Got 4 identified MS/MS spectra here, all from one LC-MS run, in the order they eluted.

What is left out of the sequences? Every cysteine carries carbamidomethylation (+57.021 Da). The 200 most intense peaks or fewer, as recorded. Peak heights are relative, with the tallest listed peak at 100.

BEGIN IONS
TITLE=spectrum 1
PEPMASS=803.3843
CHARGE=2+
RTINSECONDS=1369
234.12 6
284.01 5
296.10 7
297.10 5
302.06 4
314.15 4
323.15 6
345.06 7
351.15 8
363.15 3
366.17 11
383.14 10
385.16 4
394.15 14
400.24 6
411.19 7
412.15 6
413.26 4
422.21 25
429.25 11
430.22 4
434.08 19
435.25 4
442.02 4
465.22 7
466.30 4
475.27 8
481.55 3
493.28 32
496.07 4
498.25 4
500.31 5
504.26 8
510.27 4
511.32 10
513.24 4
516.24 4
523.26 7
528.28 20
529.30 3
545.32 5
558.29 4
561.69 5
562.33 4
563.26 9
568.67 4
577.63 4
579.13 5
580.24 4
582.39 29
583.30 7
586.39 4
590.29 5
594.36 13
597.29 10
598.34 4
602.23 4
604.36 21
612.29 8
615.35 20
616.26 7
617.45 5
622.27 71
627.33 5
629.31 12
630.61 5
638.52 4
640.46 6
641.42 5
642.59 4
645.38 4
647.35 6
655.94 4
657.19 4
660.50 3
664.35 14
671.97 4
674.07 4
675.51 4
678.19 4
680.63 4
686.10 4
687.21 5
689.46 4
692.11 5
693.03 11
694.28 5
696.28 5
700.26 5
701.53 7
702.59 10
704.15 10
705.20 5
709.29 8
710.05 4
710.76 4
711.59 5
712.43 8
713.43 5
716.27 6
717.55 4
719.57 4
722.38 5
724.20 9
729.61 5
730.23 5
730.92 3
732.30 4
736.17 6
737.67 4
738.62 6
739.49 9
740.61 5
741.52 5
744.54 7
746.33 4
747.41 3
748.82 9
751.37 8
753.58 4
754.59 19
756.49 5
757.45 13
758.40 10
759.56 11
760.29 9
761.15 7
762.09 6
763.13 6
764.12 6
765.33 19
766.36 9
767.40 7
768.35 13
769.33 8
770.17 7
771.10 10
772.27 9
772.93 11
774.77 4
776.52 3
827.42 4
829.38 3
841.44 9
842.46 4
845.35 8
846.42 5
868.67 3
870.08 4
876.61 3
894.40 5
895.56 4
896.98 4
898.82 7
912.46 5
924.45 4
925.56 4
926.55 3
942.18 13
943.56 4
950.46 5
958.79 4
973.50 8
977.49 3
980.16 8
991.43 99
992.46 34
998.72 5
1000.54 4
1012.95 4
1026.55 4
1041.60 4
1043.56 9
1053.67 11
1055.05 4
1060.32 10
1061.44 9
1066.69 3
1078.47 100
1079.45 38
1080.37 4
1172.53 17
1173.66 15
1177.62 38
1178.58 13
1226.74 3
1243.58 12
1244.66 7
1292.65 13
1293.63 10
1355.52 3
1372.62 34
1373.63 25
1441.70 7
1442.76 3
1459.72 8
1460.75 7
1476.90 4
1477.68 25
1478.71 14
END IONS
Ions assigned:
* 234.12 = y2 +SK
* 363.15 = y3 +E
* 434.08 = y4 +A
* 563.26 = y5 +E
* 664.35 = y6 +T
* 765.33 = y7 +T
* 383.14 = y7++
* 894.40 = y8 +E
* 991.43 = y9 +P
* 1078.47 = y10 +S
* 1177.62 = y11 +V
* 1292.65 = y12 +D
* 1477.68 = y14 +GQ
* 739.49 = y14++
* 314.15 = b3 +KGQ
* 429.25 = b4 +D
* 528.28 = b5 +V
* 615.35 = b6 +S
* 712.43 = b7 +P
* 841.44 = b8 +E
* 1043.56 = b10 +TT
* 1172.53 = b11 +E
* 1243.58 = b12 +A
* 622.27 = b12++
* 1372.62 = b13 +E
* 1459.72 = b14 +S
* 411.19 = b4-H2O
* 510.27 = b5-H2O
* 511.32 = b5-NH3
* 597.29 = b6-H2O
* 924.45 = b9-H2O
* 1441.70 = b14-H2O
* 500.31 = a5
* 435.25 = y4 isotope
* 529.30 = b5 isotope
* 616.26 = b6 isotope
* 766.36 = y7 isotope
* 842.46 = b8 isotope
* 992.46 = y9 isotope
* 1079.45 = y10 isotope
* 1173.66 = b11 isotope
* 1178.58 = y11 isotope
* 1244.66 = b12 isotope
* 1293.63 = y12 isotope
* 1373.63 = b13 isotope
* 1442.76 = b14-H2O isotope
* 1460.75 = b14 isotope
* 1478.71 = y14 isotope
Potential peptides:
1) KGQDVSPETTEAESK: 99%
Molecular formula: C65H108N18O29 | Calculated monoisotopic mass: 1604.7530 Da | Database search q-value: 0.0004

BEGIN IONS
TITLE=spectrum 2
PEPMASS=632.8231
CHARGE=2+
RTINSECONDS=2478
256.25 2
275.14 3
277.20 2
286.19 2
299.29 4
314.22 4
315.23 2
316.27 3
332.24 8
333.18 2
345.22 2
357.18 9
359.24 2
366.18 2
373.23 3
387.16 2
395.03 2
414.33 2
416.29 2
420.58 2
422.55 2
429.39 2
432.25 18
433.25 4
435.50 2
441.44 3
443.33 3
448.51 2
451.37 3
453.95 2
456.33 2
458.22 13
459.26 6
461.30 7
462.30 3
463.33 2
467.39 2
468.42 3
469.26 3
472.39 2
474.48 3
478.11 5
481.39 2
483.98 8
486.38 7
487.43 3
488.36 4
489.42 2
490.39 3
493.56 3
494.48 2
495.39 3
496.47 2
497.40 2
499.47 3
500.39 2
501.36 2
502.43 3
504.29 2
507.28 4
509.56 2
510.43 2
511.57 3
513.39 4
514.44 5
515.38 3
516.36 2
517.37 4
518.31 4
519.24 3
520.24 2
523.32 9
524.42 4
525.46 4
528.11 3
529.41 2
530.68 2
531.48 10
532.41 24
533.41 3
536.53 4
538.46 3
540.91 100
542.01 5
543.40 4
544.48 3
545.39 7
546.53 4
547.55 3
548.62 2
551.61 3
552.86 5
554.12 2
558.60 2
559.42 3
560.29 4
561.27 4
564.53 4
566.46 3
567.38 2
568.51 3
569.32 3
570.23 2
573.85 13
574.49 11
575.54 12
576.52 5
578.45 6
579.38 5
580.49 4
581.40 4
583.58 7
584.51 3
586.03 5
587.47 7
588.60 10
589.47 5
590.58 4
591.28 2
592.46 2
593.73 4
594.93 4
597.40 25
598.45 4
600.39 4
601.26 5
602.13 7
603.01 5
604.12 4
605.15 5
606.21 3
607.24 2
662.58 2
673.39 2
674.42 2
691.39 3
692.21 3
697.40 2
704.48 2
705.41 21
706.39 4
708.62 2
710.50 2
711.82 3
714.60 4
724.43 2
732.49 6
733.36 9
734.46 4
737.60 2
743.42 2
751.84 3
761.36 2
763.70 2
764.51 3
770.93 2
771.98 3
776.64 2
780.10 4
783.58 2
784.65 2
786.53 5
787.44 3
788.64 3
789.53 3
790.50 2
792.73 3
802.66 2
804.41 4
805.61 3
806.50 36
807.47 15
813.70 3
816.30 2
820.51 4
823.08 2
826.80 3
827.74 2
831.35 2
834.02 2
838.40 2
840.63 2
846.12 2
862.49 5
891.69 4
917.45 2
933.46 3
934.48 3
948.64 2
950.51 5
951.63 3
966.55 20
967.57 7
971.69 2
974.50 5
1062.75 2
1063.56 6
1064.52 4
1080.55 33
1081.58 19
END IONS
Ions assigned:
* 332.24 = y3 +GKK
* 461.30 = y4 +E
* 574.49 = y5 +L
* 705.41 = y6 +M
* 806.50 = y7 +T
* 966.55 = y8 +C
* 483.98 = y8++
* 1080.55 = y9 +N
* 540.91 = y9++
* 597.40 = y10++ +I
* 299.29 = b3 +AIN
* 560.29 = b5 +CT
* 691.39 = b6 +M
* 804.41 = b7 +L
* 933.46 = b8 +E
* 462.30 = y4 isotope
* 706.39 = y6 isotope
* 807.47 = y7 isotope
* 967.57 = y8 isotope
* 1081.58 = y9 isotope
Potential peptides:
1) AINCTMLEGKK: 99%
Molecular formula: C52H93N15O17S2 | Calculated monoisotopic mass: 1263.6315 Da | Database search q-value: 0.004

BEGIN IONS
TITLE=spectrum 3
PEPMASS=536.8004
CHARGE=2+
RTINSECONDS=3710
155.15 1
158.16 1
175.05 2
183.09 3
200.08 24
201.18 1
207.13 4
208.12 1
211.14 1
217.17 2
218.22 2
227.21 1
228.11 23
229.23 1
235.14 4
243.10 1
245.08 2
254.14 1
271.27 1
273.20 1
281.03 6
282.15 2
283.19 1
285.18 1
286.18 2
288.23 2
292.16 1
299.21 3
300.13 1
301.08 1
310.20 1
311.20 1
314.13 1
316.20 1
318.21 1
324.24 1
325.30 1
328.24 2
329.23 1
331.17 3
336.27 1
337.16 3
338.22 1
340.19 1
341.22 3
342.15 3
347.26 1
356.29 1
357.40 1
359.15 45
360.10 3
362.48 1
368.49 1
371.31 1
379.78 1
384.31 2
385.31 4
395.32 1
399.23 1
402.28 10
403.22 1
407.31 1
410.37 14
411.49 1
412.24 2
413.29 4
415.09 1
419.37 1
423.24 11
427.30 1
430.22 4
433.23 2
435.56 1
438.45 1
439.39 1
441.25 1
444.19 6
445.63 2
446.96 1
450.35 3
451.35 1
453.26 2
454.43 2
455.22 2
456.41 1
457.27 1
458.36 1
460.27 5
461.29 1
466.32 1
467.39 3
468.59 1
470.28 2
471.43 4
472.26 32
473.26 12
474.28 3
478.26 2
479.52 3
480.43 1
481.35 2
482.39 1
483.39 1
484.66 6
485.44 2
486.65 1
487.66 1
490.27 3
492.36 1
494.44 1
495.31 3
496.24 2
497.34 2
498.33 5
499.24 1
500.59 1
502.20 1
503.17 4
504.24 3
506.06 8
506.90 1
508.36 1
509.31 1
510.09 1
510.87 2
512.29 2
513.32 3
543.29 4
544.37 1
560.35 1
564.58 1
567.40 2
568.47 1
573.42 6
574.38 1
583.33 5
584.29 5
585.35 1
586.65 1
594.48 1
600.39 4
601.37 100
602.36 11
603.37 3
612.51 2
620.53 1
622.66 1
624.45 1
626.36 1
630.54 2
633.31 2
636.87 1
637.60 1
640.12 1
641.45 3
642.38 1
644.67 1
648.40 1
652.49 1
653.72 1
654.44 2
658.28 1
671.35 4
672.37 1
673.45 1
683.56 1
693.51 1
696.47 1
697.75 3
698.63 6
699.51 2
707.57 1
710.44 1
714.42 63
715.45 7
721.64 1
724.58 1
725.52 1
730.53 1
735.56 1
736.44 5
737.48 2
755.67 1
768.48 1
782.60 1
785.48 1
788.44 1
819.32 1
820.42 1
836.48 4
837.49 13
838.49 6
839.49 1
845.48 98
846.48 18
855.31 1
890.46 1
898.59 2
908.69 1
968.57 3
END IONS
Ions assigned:
* 288.23 = y2 +LR
* 402.28 = y3 +N
* 473.26 = y4 +A
* 601.37 = y6 +AG
* 714.42 = y7 +I
* 845.48 = y8 +M
* 423.24 = y8++
* 228.11 = b2 +NI
* 359.15 = b3 +M
* 472.26 = b4 +I
* 543.29 = b5 +A
* 600.39 = b6 +G
* 671.35 = b7 +A
* 898.59 = b9 +NL
* 513.32 = y5-NH3
* 341.22 = b3-H2O
* 342.15 = b3-NH3
* 200.08 = a2
* 331.17 = a3
* 444.19 = a4
* 360.10 = b3 isotope
* 403.22 = y3 isotope
* 474.28 = y4 isotope
* 544.37 = b5 isotope
* 602.36 = y6 isotope
* 672.37 = b7 isotope
* 715.45 = y7 isotope
* 846.48 = y8 isotope
Potential peptides:
1) NIMIAGANLR: 99%
Molecular formula: C45H81N15O13S | Calculated monoisotopic mass: 1071.5859 Da | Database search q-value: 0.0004

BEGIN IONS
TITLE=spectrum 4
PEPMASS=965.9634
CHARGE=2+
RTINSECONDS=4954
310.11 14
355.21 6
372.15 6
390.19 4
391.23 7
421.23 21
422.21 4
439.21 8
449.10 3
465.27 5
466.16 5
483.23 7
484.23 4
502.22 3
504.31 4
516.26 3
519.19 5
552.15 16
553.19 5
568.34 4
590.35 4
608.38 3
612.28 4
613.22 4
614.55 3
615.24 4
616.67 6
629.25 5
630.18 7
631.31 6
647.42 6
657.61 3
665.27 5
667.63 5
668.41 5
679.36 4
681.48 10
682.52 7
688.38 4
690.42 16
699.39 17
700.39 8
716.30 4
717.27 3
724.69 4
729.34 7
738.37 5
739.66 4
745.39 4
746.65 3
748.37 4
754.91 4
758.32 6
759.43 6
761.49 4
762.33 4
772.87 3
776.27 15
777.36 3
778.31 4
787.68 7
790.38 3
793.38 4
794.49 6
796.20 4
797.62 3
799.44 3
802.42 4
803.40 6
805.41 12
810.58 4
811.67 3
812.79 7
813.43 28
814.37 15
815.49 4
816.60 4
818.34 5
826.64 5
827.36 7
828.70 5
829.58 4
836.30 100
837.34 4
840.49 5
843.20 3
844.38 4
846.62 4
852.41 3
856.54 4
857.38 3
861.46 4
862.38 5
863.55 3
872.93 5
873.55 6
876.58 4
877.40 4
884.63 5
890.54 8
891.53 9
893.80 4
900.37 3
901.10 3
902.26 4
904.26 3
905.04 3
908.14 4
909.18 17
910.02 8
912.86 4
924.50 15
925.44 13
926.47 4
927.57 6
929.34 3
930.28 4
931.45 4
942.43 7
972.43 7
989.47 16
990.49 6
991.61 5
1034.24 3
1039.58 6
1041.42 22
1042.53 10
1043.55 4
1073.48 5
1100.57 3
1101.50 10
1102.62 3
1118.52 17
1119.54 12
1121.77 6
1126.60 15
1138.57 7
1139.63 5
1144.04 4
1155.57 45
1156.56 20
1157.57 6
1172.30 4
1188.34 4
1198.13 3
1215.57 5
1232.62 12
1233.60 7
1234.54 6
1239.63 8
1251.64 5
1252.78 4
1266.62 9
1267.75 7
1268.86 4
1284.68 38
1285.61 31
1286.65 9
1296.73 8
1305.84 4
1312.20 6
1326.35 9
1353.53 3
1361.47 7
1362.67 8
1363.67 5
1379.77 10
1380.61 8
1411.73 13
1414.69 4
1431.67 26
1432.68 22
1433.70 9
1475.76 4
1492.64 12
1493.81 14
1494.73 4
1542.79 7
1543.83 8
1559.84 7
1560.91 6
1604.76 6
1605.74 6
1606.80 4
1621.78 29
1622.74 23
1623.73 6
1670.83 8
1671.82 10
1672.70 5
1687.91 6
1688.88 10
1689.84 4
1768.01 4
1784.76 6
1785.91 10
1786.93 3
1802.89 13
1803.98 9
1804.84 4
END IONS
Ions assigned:
* 310.11 = y2 +YK
* 439.21 = y3 +E
* 699.39 = y5 +FL
* 813.43 = y6 +N
* 942.43 = y7 +E
* 1041.42 = y8 +V
* 1155.57 = y9 +N
* 1284.68 = y10 +E
* 1431.67 = y11 +F
* 1802.89 = y14 +DQQ
* 372.15 = b3 +KDQ
* 776.27 = b6 +QFE
* 989.47 = b8 +NV
* 1118.52 = b9 +E
* 1232.62 = b10 +N
* 690.42 = b11++ +F
* 1492.64 = b12 +L
* 1621.78 = b13 +E
* 421.23 = y3-H2O
* 924.50 = y7-H2O
* 1138.57 = y9-NH3
* 1266.62 = y10-H2O
* 1414.69 = y11-NH3
* 1670.83 = y13-NH3
* 355.21 = b3-NH3
* 483.23 = b4-NH3
* 629.25 = b5-H2O
* 758.32 = b6-H2O
* 972.43 = b8-NH3
* 1100.57 = b9-H2O
* 1101.50 = b9-NH3
* 1215.57 = b10-NH3
* 1604.76 = b13-NH3
* 748.37 = a6
* 700.39 = y5 isotope
* 777.36 = b6 isotope
* 814.37 = y6 isotope
* 990.49 = b8 isotope
* 1042.53 = y8 isotope
* 1102.62 = b9-NH3 isotope
* 1119.54 = b9 isotope
* 1139.63 = y9-NH3 isotope
* 1156.56 = y9 isotope
* 1233.60 = b10 isotope
* 1267.75 = y10-H2O isotope
* 1285.61 = y10 isotope
* 1432.68 = y11 isotope
* 1605.74 = b13-NH3 isotope
* 1622.74 = b13 isotope
* 1671.82 = y13-NH3 isotope
* 1803.98 = y14 isotope
Potential peptides:
1) KDQQFENVENFLEYK: 99%
Molecular formula: C87H127N21O29 | Calculated monoisotopic mass: 1929.9109 Da | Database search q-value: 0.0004

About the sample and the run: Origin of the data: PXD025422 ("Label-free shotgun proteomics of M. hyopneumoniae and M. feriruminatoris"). Organisms in this study: Mesomycoplasma hyopneumoniae 232 and Mycoplasma feriruminatoris. Whole-proteome label-free shotgun comparison of a slow-growing mycoplasma (M. hyopneumoniae) and a fast-growing one (M. feriruminatoris) to study proteome features linked to growth rate. Cells of each species were grown in their own medium, lysed with urea or SDS buffer, with two biological replicates per condition and species. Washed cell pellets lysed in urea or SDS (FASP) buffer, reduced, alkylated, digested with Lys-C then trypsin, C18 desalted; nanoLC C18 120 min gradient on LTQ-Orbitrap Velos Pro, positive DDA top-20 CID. Enzyme: trypsin. Precursors were fragmented using CID; instrument: LTQ Orbitrap Velos. Fragment tolerance: 0.5 m/z.